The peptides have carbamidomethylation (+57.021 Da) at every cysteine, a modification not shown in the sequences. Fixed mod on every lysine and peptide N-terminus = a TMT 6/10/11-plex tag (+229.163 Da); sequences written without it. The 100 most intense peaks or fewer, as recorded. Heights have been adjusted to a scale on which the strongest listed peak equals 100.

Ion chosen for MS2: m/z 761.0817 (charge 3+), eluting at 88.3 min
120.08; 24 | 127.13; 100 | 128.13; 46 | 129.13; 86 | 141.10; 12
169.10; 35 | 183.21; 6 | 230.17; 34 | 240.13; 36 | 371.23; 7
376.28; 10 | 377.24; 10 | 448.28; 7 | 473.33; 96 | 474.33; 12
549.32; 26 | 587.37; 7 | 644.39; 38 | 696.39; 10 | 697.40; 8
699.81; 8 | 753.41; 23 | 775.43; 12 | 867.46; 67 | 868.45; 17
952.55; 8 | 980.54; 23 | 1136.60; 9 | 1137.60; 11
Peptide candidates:
* FATFGNLSSPAAIMGNPK - almost certain, 99%
Chemical formula: C98[13C]8H167N23[15N]2O28S
Bond coverage: 12 of 17
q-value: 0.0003
Cleavage: one end was not made by the enzyme
Interpreted peaks: y1 +K = 376.28, y2 +P = 473.33, y3 +N = 587.37, y4 +G = 644.39, y5 +M = 775.43, b1 +F = 377.24, b2 +A = 448.28, b3 +T = 549.32, b4 +F = 696.39, b5 +G = 753.41, b6 +N = 867.46, b7 +L = 980.54, b9-18 = 1136.60, a7 = 952.55, internal-PA-28 = 141.10, internal-PA = 169.10, internal-PAA = 240.13, Imm-F = 120.08, whole tag = 230.17, reporter ion = 127.13, reporter ion = 128.13, reporter ion = 129.13, y2 iso1 = 474.33, b4 iso1 = 697.40, b9-18 iso1 = 1137.60

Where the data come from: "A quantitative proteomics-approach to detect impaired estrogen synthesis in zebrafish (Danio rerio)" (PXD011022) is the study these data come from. The biological material was derived from Danio rerio. Recorded for this sample: material: liver; time: 21 days exposure. The protease here was trypsin. Analysis was carried out on Q Exactive.